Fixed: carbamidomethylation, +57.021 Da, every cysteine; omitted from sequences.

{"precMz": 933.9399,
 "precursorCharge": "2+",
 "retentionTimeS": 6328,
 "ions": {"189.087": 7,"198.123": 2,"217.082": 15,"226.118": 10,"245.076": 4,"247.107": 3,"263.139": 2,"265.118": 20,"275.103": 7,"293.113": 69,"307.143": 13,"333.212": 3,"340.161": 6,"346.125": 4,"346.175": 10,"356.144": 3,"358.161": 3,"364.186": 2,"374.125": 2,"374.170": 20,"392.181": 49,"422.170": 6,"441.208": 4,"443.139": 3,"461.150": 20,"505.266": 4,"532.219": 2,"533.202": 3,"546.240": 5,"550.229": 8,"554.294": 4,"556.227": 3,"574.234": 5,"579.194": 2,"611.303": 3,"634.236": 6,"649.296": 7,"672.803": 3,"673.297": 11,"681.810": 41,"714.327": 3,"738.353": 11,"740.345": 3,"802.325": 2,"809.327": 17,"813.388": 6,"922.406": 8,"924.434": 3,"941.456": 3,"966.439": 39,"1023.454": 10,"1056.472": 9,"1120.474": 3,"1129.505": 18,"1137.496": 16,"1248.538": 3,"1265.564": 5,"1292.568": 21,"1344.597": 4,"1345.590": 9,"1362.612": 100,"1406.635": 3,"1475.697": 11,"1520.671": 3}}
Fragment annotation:
int. PQ-CO 198.123
int. PQ 226.118
int. YV 263.139
a2 265.118
b2-H2O 275.103
b2 293.113
y2 307.143
int. PQN 340.161
a3 364.186
b3-H2O 374.170
b3 392.181
y3 422.170
int. PQNT 441.208
b4 505.266
y4-H2O 532.219
y4-NH3 533.202
y4 550.229
int. PQNTL 554.294
y5 649.296
y11-H2O 2+ 672.803
y11-NH3 2+ 673.297
y11 2+ 681.810
int. PQNTLC 714.327
y12 2+ 738.353
y6 809.327
y7 922.406
y8 1023.454
y9-NH3 1120.474
y9 1137.496
y10-NH3 1248.538
y10 1265.564
y11-H2O 1344.597
y11-NH3 1345.590
y11 1362.612
y12 1475.697
Hits:
  EYVLPQNTLCVQDCK | high, 99%
Modifications: only the fixed ones; Theoretical neutral mass: 1865.8652 Da; Error: +0.0 ppm; Backbone bonds with an ion: 12 of 14; Protein match: Uncharacterized protein aq_678 (aq_678, O66906); Residues: 22-36; Taxon: Aquifex aeolicus

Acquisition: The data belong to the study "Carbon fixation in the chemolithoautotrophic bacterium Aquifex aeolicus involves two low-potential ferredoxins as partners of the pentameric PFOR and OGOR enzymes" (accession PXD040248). Taxonomy: Aquifex aeolicus. Sample details: strain: VF5; material: cells; medium: SME mineral medium with thiosulfate under H2/CO2; time: late exponential phase; extract: total protein extract (5% SDS), S-Trap digestion. The proteins underwent trypsin digestion. Note that the data were acquired on Q Exactive with HCD fragmentation.